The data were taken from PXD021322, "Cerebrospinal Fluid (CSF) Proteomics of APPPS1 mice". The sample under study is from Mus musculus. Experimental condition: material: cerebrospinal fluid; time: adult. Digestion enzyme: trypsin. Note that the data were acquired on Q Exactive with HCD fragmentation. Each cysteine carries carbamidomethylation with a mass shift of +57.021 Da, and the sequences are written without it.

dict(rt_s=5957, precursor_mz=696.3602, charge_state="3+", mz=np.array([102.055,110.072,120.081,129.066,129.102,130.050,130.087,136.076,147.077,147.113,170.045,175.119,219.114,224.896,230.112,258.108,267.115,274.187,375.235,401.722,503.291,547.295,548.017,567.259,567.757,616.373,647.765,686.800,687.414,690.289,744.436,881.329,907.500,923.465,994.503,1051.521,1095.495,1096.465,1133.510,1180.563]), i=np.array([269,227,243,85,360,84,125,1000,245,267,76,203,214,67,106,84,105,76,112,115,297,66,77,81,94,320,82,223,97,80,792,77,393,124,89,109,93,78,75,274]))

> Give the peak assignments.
{"102.055": "imm(E)", "110.072": "imm(H)", "120.081": "imm(F)", "129.066": "internal-GA", "136.076": "imm(Y)", "175.119": "y1", "230.112": "internal-QT", "258.108": "internal-AGE", "274.187": "y2", "375.235": "y3", "503.291": "y4", "547.295": "y10^2", "616.373": "y5", "687.414": "y6", "744.436": "y7", "907.500": "y8", "923.465": "b9", "994.503": "b10", "1051.521": "b11", "1180.563": "b12"}

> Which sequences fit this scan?
1) VLFHPNSGAAGEYGALQTVR (0.99)

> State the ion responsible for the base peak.
The annotation at m/z 136.076 is imm(Y), which stands for the immonium ion of tyrosine.

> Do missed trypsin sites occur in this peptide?
None were missed.

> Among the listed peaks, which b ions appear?
b9, b10, b11 and b12.